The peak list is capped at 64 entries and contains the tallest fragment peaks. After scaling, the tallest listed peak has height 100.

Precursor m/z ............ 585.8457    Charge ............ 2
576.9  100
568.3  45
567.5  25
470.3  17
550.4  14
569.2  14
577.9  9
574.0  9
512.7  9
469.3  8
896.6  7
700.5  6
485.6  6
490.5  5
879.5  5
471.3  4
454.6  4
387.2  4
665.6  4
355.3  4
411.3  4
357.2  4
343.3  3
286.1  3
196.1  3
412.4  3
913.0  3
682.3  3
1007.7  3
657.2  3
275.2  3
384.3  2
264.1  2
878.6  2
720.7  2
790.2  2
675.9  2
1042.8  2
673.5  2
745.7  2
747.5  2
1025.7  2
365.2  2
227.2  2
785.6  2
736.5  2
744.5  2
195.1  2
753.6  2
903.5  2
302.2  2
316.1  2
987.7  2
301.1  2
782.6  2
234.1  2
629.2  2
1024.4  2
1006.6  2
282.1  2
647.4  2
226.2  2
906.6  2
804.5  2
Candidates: {"QTLKPVNDKK": "very high, 98%"}
Modified residues: none | Error: +0.0 ppm | Matched intensity: 55% | Cleavages seen: 5 of 9 | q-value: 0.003 | Source protein: 5-methyltetrahydrofolate-homocysteine methyltransferase (metH, A0A0H3KAS5) | Precursor neutral mass: 1169.677 Da | Termini: one end was not made by the enzyme | Order not shown by the fragments: T2-L3, V6-D8
Interpreted peaks: 275.2 is y2, 700.5 is y6, 1042.8 is y9, 343.3 is b3, 568.3 is b5, 896.6 is b8, 1025.7 is y9-NH3, 550.4 is b5-H2O, 878.6 is b8-H2O, 879.5 is b8-NH3, 1006.6 is b9-H2O, 1007.7 is b9-NH3, 753.6 is a7, 512.7 is b9²⁺ or y9-H2O²⁺, 576.9 is p-H2O²⁺, 569.2 is b5 isotope

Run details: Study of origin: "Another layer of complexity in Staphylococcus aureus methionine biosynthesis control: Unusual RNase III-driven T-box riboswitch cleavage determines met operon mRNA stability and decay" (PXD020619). The sample under study is from Staphylococcus aureus subsp. aureus str. Newman. Experimental condition: strain: Newman; material: cells; medium: chemically defined medium without methionine; treatment: methionine addition after methionine deprivation; dose: 10 mM methionine. Cleavage enzyme: trypsin. Fragment masses are of low resolution, good to about 0.5 m/z.